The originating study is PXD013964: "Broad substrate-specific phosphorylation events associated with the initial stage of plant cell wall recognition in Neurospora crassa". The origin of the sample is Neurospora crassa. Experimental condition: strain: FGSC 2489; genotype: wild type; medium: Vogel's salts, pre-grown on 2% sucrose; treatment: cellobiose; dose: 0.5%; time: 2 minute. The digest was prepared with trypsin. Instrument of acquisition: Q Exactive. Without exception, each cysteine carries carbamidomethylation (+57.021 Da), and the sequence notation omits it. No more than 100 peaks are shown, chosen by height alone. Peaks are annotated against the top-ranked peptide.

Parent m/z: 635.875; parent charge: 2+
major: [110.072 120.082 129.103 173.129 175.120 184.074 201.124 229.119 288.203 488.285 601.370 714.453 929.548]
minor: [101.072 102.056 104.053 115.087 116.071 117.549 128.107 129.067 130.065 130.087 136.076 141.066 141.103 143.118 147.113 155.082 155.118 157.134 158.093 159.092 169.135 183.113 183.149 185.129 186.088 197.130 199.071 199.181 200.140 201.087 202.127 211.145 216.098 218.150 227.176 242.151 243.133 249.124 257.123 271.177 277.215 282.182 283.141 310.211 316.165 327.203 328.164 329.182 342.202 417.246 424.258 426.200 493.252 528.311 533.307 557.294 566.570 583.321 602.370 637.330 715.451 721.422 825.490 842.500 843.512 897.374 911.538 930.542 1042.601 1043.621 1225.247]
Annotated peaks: 101.07 Imm-Q, 102.06 Imm-E, 157.13 int(IA-CO), 158.09 y1-NH3, 175.12 y1, 185.13 int(IA), 199.18 int(LL-CO), 201.09 int(AE), 201.12 a2, 202.13 a2+i, 216.10 int(SQ), 227.18 int(LL), 229.12 b2, 242.15 int(QI), 243.13 int(EL), 271.18 y2-NH3, 288.20 y2, 329.18 int(LSQ), 342.20 b3, 417.25 y3, 488.29 y4, 557.29 b5, 601.37 y5, 602.37 y5+i, 714.45 y6, 715.45 y6+i, 825.49 y7-NH3, 842.50 y7, 911.54 y8-H2O, 929.55 y8
Putative peptide: DLLSQIIAELR
P(correct): 0.99
PTMs: none | Molecular formula: C56H99N15O18 | Theoretical neutral mass: 1269.7293 Da | Matched intensity: 58% | Source protein: General transcription and DNA repair factor IIH subunit tcf-29 (tcf-29, Q9P5N7) | Protein's organism: Neurospora crassa | Order taken from the database: D1-L2